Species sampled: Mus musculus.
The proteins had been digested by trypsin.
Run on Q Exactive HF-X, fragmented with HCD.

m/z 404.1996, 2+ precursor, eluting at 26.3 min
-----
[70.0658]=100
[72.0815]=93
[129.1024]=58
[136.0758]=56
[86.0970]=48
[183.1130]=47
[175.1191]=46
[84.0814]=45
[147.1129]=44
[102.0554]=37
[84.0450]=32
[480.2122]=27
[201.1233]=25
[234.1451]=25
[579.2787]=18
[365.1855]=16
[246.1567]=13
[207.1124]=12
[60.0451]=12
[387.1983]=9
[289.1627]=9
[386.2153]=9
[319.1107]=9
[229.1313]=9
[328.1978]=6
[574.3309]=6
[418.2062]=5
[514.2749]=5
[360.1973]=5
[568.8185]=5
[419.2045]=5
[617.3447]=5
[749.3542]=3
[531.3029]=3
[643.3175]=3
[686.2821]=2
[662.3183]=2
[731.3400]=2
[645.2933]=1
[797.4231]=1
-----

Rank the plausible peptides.
#1 EVVDMSK 98%

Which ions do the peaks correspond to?
- Imm-S, 60.0451
- Imm-V, 72.0815
- Imm-E-H2O, 84.0450
- Imm-K-NH3, 84.0814
- a1, 102.0554
- y1-H2O, 129.1024
- y1, 147.1129
- a2, 201.1233
- y2, 234.1451
- y3, 365.1855
- y4, 480.2122
- y5, 579.2787